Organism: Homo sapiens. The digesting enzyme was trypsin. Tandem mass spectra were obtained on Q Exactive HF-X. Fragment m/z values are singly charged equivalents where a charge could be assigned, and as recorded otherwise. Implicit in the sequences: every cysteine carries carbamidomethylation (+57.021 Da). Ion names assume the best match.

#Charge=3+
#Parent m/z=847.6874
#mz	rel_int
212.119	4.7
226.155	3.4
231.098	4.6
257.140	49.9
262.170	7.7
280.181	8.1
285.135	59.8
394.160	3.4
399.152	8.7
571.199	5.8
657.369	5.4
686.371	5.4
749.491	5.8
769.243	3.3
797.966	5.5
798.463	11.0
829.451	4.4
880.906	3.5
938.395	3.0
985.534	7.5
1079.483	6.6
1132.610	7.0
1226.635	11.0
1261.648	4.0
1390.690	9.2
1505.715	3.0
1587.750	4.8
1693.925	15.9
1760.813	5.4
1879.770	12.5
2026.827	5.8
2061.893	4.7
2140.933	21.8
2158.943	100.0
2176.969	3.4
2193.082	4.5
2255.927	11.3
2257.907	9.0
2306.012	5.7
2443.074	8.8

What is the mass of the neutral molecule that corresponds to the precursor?
Neutral mass = 3 × (m/z − 1.00728) = 2540.040 Da.

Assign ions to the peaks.
y2 +EK[+4.0251] = 280.18 | y5 +R[+6.0201]ED = 686.37 | y7 +WI = 985.53 | y8 +F = 1132.61 | y9 +E = 1261.65 | y10 +E = 1390.69 | y11 +D = 1505.72 | b2 +HF = 285.14 | y2-H2O = 262.17 | y14-H3PO4 = 1760.81 | y14-H3PO4++ = 880.91 | y17-H3PO4 = 2061.89 | y18-H3PO4 = 2158.94 | y19-H3PO4 = 2306.01 | a2 = 257.14 | internal PGED = 399.15 | internal PGEDGD = 571.20

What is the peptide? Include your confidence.
HFPGEDGDT[+79.9663]DEEFWIR[+6.0201]EDEK[+4.0251], confident